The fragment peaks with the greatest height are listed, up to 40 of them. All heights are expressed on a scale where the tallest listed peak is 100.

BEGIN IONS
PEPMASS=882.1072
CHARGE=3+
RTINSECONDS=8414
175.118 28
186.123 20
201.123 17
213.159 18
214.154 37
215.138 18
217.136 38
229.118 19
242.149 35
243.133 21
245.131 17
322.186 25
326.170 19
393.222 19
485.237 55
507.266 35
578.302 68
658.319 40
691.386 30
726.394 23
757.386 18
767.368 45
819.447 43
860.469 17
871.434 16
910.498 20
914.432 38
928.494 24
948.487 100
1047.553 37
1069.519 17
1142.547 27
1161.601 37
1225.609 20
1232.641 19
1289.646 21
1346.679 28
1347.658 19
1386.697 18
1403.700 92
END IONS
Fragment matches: 175.118 = y1+; 201.123 = int. LD-CO; 214.154 = a2+; 229.118 = int. LD; 242.149 = b2+; 322.186 = y2+; 393.222 = y3+; 485.237 = b5+; 507.266 = y4+; 578.302 = y5+; 658.319 = int. PANFLD; 691.386 = y6+; 767.368 = b8+; 819.447 = y7+; 914.432 = b9+; 948.487 = y8+; 1047.553 = y9+; 1142.547 = b11+; 1161.601 = y10+; 1232.641 = y11+; 1289.646 = y12+; 1346.679 = y13+; 1403.700 = y14+
Peptide call: [Carbamidomethyl]-LAGGEPANFLDVGGGANVEQIANAFR (possible); else LAGGE[Carbamidomethyl]PANFLDVGGGANVEQIANAFR (unlikely)

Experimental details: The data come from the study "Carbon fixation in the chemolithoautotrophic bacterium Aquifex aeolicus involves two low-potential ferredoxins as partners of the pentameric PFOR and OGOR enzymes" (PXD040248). The biological material was derived from Aquifex aeolicus. Shotgun proteomic profiling of the chemolithoautotrophic hyperthermophile Aquifex aeolicus grown on hydrogen, thiosulfate and CO2, to check which carbon fixation enzymes (reverse TCA cycle, putative Wood-Ljungdahl-like pathway) are produced. These two runs are duplicate total-protein extracts prepared with the S-Trap method; there is no experimental contrast. Conditions of this sample: strain: VF5; material: cells; medium: SME mineral medium with H2/CO2 and thiosulfate; time: late exponential phase; extract: soluble fraction. For digestion, trypsin was used. Which instrument and fragmentation? Q Exactive and HCD.